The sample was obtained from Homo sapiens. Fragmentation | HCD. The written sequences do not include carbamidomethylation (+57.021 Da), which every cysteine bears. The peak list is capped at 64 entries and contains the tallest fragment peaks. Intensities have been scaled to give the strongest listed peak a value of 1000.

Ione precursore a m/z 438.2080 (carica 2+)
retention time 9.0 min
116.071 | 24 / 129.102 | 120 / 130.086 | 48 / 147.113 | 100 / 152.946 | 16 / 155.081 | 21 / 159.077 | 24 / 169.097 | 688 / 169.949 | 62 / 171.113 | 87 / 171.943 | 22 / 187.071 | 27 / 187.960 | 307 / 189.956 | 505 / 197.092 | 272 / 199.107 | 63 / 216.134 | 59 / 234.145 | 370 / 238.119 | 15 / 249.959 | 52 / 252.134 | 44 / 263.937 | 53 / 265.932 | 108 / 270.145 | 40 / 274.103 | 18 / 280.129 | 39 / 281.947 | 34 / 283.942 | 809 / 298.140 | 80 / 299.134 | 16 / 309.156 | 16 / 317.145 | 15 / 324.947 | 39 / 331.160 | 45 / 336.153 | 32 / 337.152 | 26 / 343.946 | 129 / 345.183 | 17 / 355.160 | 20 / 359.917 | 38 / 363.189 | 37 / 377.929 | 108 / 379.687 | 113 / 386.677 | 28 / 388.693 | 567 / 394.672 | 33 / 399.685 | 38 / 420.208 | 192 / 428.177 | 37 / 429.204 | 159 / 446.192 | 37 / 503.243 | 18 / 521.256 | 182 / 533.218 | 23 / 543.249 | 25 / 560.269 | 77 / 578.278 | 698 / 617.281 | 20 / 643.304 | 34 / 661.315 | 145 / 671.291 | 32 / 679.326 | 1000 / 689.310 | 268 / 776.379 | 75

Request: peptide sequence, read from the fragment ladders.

The precursor m/z of 438.2080 at charge 2+ translates to a neutral mass of 874.401 Da.

For the y series, read from the C-terminus and start from water plus a proton (19.018):
y1 147.113: +128.095 = K
y2 234.145: +87.032 = S
y3 363.189: +129.044 = E
y4 420.208: +57.019 = G
y5 521.256: +101.048 = T
y6 578.278: +57.022 = G
y7 679.326: +101.048 = T
y8 776.379: +97.053 = P
Final y -> MH+: 99.03 = G with the terminal +42.01

b series (read from the N-terminus; start 1.007, a proton):
b? 197.092: +196.085 = an unresolved gap
b? 298.140: +101.048 = T
b? 355.160: +57.020 = G

The matched sequence, [+42.0106]-GPTGTGESK, has a theoretical mass of 874.403 Da.

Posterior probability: 99%
Peaks accounted for: 129.102 y(1)-H2O, 130.086 y(1)-NH3, 147.113 y(1), 159.077 internal TG, 169.097 a(2), 171.113 internal PT-CO, 187.071 internal GE, 197.092 b(2), 199.107 internal PT, 216.134 y(2)-H2O, 234.145 y(2), 270.145 a(3), 274.103 internal GES, 280.129 b(3)-H2O, 298.140 b(3), 317.145 internal TGTG, 331.160 y(7)-H2O²⁺, 337.152 b(4)-H2O, 355.160 b(4), 363.189 y(3), 379.687 y(8)-H2O²⁺, 388.693 y(8)²⁺, 420.208 y(4), 429.204 precursor-H2O²⁺, 503.243 y(5)-H2O, 521.256 y(5), 560.269 y(6)-H2O, 578.278 y(6), 661.315 y(7)-H2O, 679.326 y(7), 776.379 y(8)